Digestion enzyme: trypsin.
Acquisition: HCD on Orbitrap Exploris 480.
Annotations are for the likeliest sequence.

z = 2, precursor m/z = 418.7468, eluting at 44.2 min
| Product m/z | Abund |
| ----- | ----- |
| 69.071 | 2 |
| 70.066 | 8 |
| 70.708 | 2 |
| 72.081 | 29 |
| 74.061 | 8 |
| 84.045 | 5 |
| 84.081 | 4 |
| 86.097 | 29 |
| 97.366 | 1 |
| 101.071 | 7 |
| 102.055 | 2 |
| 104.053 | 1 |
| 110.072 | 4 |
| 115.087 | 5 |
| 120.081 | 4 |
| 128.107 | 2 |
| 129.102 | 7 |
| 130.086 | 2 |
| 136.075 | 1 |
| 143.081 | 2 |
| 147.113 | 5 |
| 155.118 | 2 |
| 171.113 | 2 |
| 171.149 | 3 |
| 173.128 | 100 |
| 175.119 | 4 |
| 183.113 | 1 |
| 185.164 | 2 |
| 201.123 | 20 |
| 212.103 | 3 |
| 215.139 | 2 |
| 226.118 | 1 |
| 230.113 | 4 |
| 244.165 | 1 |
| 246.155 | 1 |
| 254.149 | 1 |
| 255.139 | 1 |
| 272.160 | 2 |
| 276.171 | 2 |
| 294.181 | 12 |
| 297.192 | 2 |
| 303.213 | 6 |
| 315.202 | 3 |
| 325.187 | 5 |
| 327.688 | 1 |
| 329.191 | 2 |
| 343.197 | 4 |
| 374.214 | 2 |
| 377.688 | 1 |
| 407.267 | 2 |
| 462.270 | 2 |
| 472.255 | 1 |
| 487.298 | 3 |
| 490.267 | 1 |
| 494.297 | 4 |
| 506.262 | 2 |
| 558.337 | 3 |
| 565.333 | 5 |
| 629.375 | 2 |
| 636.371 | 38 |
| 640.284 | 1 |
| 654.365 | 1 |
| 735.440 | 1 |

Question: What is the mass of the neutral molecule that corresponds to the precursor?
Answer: 835.479 Da, the result of (m/z minus 1.00728) times 2.

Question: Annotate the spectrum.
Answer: 147.113 is y1+, 294.181 is y2+, 407.267 is y3+, 494.297 is y4+, 565.333 is y5+, 636.371 is y6+, 735.440 is y7+, 201.123 is b2+, 272.160 is b3+, 343.197 is b4+, 129.102 is y1-H2O+, 130.086 is y1-NH3+, 276.171 is y2-H2O+, 183.113 is b2-H2O+, 254.149 is b3-H2O+, 325.187 is b4-H2O+, 74.061 is a1+, 173.128 is a2+, 244.165 is a3+, 315.202 is a4+, 115.087 is internal AA-CO, 143.081 is internal AA, 171.113 is internal VA, 212.103 is internal AAS-H2O, 230.113 is internal AAS, 72.081 is imm. V, 84.081 is imm. K-NH3, 86.097 is imm. L/I, 120.081 is imm. F

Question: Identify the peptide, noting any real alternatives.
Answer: TVAASLFK
Probability correct: 99%
Other contenders: -

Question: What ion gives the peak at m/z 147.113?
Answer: The ion y1+ accounts for m/z 147.113: the last residue (K), charge 1+.

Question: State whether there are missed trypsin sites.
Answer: Zero missed sites.

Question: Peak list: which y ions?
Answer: y1, y2, y3, y4, y5, y6 and y7.

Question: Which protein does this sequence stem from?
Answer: Fumarate hydratase class II (fumC, A1B3A9), residues 284 to 291.